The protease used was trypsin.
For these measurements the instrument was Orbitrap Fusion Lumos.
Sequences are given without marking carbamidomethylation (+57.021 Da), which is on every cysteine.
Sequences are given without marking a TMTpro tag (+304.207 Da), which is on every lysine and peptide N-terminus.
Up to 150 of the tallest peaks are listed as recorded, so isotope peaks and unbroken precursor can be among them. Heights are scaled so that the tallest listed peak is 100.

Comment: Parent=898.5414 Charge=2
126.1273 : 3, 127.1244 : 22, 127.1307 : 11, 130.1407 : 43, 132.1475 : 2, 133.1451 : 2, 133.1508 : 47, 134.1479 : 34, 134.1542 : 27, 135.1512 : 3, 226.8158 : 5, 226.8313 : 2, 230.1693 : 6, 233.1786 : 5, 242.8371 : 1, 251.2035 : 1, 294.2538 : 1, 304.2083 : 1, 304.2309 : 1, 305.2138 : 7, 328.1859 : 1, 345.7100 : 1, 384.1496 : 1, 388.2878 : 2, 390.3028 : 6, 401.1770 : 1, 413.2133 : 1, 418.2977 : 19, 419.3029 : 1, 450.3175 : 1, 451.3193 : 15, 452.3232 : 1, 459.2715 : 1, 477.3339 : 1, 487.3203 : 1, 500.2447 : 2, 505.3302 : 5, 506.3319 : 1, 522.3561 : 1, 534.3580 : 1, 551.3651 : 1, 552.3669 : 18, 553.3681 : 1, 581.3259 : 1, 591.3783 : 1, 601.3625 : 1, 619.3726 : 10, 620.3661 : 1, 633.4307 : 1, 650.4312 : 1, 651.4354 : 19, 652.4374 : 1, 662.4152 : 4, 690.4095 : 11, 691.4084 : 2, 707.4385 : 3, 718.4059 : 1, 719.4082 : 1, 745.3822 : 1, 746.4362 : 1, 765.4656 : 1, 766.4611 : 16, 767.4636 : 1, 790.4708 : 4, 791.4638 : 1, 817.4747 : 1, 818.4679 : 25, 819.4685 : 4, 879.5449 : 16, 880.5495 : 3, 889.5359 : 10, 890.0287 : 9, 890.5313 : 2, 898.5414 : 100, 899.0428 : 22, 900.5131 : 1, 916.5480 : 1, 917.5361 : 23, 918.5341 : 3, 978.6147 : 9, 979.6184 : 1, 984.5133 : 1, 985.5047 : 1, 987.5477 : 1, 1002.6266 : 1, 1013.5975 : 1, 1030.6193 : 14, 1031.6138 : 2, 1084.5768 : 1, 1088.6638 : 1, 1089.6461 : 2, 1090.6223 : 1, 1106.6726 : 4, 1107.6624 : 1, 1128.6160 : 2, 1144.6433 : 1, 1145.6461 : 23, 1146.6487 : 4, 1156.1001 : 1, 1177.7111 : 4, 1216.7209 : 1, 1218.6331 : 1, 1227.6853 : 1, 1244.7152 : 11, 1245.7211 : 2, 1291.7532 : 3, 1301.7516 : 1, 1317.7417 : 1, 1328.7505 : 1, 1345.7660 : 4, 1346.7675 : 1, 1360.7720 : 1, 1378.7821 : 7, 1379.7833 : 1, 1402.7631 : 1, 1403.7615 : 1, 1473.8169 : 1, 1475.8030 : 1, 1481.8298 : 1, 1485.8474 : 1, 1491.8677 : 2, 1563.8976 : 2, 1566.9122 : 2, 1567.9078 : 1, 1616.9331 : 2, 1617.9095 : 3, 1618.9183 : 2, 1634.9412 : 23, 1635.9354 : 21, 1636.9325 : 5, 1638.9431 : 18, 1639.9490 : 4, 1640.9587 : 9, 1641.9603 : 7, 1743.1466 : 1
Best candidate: LSNAQVIDVTK
Est. probability: 0.99
Modifications: only the fixed ones; Share of listed intensity explained: 79%; Bonds covered: 10 of 10; Order taken from the database: none
Peak labels: 126.13: reporter | 127.12: reporter | 127.13: reporter | 130.14: reporter | 132.15: reporter | 133.15: reporter | 133.15: reporter | 134.15: reporter | 134.15: reporter | 135.15: reporter | 305.21: tag ion | 328.19: internal VID | 390.30: a1 | 401.18: internal SNAQ | 413.21: internal NAQV | 418.30: b1 | 419.30: b1 isotope | 451.32: y1 | 452.32: y1 isotope | 477.33: a2 | 487.32: b2-H2O | 505.33: b2 | 506.33: b2 isotope | 534.36: y2-H2O | 552.37: y2 | 553.37: y2 isotope | 591.38: a3 | 601.36: b3-H2O | 619.37: b3 | 633.43: y3-H2O | 651.44: y3 | 652.44: y3 isotope | 662.42: a4 | 690.41: b4 | 691.41: b4 isotope | 766.46: y4 | 767.46: y4 isotope | 790.47: a5 | 818.47: b5 | 819.47: b5 isotope | 879.54: y5 | 880.55: y5 isotope | 889.54: precursor-H2O++ | 898.54: precursor++ | 899.04: precursor++ isotope | 900.51: b6-NH3 | 917.54: b6 | 918.53: b6 isotope | 978.61: y6 | 979.62: y6 isotope | 1002.63: a7 | 1013.60: b7-NH3 | 1030.62: b7 | 1031.61: b7 isotope | 1088.66: y7-H2O | 1089.65: y7-NH3 | 1106.67: y7 | 1128.62: b8-NH3 | 1145.65: b8 | 1146.65: b8 isotope | 1177.71: y8 | 1216.72: a9 | 1227.69: b9-NH3 | 1244.72: b9 | 1245.72: b9 isotope | 1291.75: y9 | 1345.77: b10 | 1346.77: b10 isotope | 1360.77: y10-H2O | 1378.78: y10 | 1379.78: y10 isotope